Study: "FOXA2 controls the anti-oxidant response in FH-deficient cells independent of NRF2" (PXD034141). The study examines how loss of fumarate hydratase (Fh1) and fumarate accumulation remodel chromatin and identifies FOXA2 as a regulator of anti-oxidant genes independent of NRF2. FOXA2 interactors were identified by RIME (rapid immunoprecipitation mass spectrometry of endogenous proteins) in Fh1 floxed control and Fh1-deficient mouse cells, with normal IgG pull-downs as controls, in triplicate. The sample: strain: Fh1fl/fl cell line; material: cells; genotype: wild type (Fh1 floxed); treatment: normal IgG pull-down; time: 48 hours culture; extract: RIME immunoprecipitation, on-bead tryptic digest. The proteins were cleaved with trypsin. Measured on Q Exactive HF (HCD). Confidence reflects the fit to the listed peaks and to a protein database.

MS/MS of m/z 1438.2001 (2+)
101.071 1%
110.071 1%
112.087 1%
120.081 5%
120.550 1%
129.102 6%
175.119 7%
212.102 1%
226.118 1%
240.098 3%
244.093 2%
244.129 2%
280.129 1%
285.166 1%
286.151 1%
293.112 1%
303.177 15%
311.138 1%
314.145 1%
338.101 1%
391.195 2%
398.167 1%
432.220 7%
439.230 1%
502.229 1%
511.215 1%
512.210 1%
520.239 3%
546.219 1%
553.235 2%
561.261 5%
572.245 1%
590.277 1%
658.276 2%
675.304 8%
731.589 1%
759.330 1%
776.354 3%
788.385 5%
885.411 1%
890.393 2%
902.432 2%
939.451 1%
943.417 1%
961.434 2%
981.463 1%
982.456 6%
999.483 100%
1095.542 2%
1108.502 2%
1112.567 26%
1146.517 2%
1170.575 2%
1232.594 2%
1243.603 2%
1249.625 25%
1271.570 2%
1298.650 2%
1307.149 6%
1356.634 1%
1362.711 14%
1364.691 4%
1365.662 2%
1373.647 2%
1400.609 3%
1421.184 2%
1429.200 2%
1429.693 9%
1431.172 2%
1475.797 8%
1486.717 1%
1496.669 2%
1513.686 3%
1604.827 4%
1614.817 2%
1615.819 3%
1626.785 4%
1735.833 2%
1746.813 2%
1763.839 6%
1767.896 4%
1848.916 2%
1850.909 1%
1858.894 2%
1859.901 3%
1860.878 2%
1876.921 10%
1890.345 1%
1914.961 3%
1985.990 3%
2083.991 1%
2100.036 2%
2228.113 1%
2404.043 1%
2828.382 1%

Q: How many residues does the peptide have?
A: Residues: 23.

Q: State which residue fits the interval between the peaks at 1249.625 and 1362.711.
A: The match is leucine or isoleucine (L/I): gap 113.086, residue mass 113.084.

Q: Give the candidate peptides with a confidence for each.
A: FN[+0.9840]KEQQNAFYEILHLPNLNEEQR (98%)

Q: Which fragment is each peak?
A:
999.483  y8
1112.567  y9
1249.625  y10
303.177  y2
1362.711  y11
1876.921  b15
1429.693  precursor-NH3^2
1475.797  y12
675.304  y5
175.119  y1
432.220  y3
1307.149  y21^2
1763.839  b14
982.456  y8-NH3
788.385  y6
561.261  y4
120.081  immonium F
1767.896  y14
1626.785  b13
1604.827  y13
1985.990  y16
1400.609  b11
1513.686  b12
520.239  b4
776.354  b6
1914.961  y15
1859.901  b15-NH3
1232.594  y10-NH3
902.432  y7
1108.502  b9
244.093  internal NE
1848.916  a15
1429.200  precursor-H2O^2
1858.894  b15-H2O
1735.833  a14
961.434  b8
1271.570  b10
1095.542  y9-NH3
658.276  y5-NH3
244.129  internal N[+0.9840]K
1298.650  y21-NH3^2
1746.813  b14-NH3
2100.036  y17
391.195  b3
890.393  b7
1496.669  b12-NH3
759.330  b6-NH3
110.071  immonium H
943.417  b8-H2O
293.112  internal YE
981.463  y8-H2O
439.230  internal PNLN
101.071  immonium Q
2228.113  y18
286.151  y2-NH3
285.166  y2-H2O
511.215  internal AFYE
112.087  immonium R-NH3
502.229  b4-H2O
885.411  y7-NH3
212.102  internal PN
311.138  internal FY
314.145  internal QNA